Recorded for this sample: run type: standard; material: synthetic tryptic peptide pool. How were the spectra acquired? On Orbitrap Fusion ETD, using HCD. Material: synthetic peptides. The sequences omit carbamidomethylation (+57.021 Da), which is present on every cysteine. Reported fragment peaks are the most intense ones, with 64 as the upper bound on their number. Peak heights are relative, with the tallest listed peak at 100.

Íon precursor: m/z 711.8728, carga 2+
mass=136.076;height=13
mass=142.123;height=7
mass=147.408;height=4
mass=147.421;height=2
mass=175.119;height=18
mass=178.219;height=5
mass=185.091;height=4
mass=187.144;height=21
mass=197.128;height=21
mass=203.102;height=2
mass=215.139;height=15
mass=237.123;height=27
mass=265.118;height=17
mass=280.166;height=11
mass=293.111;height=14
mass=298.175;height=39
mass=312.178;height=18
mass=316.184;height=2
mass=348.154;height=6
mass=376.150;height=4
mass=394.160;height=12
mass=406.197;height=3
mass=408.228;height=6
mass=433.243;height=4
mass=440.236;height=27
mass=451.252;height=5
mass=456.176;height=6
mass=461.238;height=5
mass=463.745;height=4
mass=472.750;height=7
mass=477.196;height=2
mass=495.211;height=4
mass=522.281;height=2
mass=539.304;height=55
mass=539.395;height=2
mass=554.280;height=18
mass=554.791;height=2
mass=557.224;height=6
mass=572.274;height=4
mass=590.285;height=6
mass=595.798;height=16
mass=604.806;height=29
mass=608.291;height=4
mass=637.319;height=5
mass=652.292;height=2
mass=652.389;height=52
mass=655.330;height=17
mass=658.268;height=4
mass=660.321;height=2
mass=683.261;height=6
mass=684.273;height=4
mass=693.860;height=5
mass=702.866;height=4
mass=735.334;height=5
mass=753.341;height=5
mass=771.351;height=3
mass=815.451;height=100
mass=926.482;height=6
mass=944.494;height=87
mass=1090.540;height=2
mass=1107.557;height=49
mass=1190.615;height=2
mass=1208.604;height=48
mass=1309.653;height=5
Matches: {"LTTYEYIVQHR": "99%"}
Modified residues: none
Formula: C65H99N17O19
Monoisotopic mass: 1421.7303 Da
Backbone bonds with an ion: 10 of 10
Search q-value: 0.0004
Measured neutral mass: 1421.731 Da
Residues the ladder does not order: none
Ion assignments:
- 175.119: y1
- 312.178: y2
- 440.236: y3
- 539.304: y4
- 652.389: y5
- 815.451: y6
- 408.228: y6^2
- 944.494: y7
- 472.750: y7^2
- 1107.557: y8
- 554.280: y8^2
- 1208.604: y9
- 604.806: y9^2
- 1309.653: y10
- 655.330: y10^2
- 215.139: b2
- 316.184: b3
- 608.291: b5
- 771.351: b6
- 522.281: y4-NH3
- 926.482: y7-H2O
- 463.745: y7-H2O^2
- 1090.540: y8-NH3
- 595.798: y9-H2O^2
- 197.128: b2-H2O
- 298.175: b3-H2O
- 461.238: b4-H2O
- 590.285: b5-H2O
- 753.341: b6-H2O
- 187.144: a2
- 702.866: prec-H2O^2
- 185.091: TT-H2O internal
- 203.102: TT internal
- 237.123: TY-CO internal
- 265.118: TY internal
- 293.111: YE internal
- 376.150: TYE-H2O internal
- 394.160: TYE internal
- 406.197: EYI internal
- 456.176: YEY internal
- 495.211: TTYE internal
- 557.224: TYEY internal
- 136.076: imm. Y
- 554.791: y8^2 iso1